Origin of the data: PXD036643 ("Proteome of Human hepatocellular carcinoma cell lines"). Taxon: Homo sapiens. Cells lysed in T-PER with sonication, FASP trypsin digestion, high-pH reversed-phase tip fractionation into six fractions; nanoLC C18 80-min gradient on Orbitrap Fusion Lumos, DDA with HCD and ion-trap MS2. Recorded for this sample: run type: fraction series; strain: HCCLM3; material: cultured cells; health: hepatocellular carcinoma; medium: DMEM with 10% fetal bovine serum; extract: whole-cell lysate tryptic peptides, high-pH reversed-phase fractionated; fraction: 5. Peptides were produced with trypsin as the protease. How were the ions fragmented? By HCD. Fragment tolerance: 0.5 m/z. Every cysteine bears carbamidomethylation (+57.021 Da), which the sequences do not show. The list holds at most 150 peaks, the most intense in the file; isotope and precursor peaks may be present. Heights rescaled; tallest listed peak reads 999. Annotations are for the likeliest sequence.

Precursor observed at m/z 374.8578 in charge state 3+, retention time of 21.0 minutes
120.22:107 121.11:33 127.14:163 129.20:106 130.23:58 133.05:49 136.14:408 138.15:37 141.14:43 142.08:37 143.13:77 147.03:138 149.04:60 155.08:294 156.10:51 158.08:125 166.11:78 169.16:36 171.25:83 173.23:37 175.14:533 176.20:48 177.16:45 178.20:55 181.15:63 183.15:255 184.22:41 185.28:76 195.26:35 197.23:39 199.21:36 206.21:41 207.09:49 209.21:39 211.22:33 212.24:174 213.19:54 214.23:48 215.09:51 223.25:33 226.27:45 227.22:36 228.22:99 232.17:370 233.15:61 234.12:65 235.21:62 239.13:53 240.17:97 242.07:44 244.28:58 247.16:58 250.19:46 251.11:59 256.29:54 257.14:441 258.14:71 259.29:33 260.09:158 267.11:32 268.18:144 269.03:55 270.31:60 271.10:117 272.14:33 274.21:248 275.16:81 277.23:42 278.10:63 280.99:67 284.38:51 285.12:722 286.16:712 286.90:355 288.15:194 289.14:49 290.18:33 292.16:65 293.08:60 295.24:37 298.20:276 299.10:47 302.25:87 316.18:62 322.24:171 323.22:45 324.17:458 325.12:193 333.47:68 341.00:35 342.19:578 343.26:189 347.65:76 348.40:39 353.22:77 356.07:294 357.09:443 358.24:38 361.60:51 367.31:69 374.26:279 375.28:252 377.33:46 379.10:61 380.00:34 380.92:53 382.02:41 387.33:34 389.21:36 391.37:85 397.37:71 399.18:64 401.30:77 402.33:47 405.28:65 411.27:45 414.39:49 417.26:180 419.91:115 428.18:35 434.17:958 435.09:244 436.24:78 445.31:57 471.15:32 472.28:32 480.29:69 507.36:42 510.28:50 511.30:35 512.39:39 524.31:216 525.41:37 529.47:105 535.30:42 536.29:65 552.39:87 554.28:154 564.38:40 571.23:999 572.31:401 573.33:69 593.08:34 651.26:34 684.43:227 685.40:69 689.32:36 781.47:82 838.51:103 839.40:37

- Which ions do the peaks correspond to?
  imm F 120.22
y1-NH3 158.08
y1 175.14
a2 257.14
y2 274.21
b2 285.12
b3-H2O 324.17
b3 342.19
y6 2+ 391.37
y7 2+ 419.91
y3 434.17
y3 isotope 435.09
b5 552.39
y4-NH3 554.28
y4 571.23
y4 isotope 572.31
y5 684.43
y5 isotope 685.40
b6 689.32
y6 781.47
y7 838.51
y7 isotope 839.40

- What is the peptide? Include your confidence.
  HFGPIHCVR (high, 99%)